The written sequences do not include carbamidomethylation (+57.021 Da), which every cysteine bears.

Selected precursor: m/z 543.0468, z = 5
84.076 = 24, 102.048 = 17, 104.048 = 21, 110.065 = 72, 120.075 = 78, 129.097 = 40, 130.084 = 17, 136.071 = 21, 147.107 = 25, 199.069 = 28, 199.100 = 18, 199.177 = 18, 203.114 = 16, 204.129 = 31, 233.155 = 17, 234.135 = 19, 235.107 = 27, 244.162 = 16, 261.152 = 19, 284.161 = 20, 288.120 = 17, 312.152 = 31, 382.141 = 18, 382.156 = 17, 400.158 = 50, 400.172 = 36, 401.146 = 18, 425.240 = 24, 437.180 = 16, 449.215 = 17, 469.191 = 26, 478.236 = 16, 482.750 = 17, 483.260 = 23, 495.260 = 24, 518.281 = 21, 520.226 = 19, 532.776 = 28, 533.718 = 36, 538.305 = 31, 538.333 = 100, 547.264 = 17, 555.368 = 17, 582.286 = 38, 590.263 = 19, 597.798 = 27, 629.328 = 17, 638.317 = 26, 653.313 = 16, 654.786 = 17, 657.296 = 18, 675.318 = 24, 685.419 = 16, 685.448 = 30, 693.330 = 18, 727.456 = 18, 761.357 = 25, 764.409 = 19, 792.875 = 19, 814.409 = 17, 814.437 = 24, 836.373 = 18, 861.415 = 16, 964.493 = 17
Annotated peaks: 495.260 y4, 582.286 y5 +S, 478.236 y8++ +PEF, 400.158 b3 +DFH, 469.191 b8++, 533.718 b9++ +E, 590.263 b10++ +L, 654.786 b11++ +E, 130.084 y1-NH3, 693.330 y11-H2O++, 814.409 y13-H2O++, 382.156 b3-H2O, 235.107 a2
What it could be: {"DFHPSDHTELEEYRPEFSNFSK": 0.90}
PTMs: none
Formula: C121H167N31O41
Theoretical neutral mass: 2710.1936 Da
Error: +1.5 ppm
Matched intensity: 20%
Backbone bonds with an ion: 8 of 21
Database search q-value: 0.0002
Source protein: Protein mono-ADP-ribosyltransferase PARP4 (PARP4, Q9UKK3)
Organism: Homo sapiens
Stretches of unproven order: D1-H3, P4-T8, E12-R14, P15-F17, N19-K22

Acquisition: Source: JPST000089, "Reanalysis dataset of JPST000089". The origin of the sample is Homo sapiens. Sample conditions: strain: TIG-120; material: dermal fibroblast cells. The proteins had been digested by trypsin. The mass spectrometer was TripleTOF 5600.